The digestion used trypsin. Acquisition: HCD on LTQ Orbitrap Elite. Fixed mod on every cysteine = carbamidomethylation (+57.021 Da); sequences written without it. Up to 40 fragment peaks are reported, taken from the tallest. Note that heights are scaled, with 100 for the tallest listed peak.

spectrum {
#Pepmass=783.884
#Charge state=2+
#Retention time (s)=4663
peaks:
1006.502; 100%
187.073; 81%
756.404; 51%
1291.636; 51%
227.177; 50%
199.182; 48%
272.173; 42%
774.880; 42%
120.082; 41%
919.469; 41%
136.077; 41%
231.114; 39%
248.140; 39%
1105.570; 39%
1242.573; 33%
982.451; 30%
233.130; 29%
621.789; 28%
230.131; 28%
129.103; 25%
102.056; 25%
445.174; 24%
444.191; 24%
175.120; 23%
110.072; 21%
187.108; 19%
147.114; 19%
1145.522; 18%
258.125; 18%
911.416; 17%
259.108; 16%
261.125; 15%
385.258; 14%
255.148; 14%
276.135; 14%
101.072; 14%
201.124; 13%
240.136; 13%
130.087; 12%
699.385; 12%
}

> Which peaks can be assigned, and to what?
a1+: 101.072
immonium E: 102.056
immonium F: 120.082
immonium Y: 136.077
y1+: 175.120
internal GE: 187.073
internal VS: 187.108
a2+: 248.140
y2-NH3+: 255.148
b2-H2O+: 258.125
b2-NH3+: 259.108
y2+: 272.173
b2+: 276.135
y3+: 385.258
b4-H2O+: 444.191
b4-NH3+: 445.174
y6+: 699.385
y7+: 756.404
prec-H2O++: 774.880
y8+: 919.469
y9+: 1006.502
y10+: 1105.570
y12+: 1291.636

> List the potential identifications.
QFGEVSYGANEIPR
Chance of being right: 0.99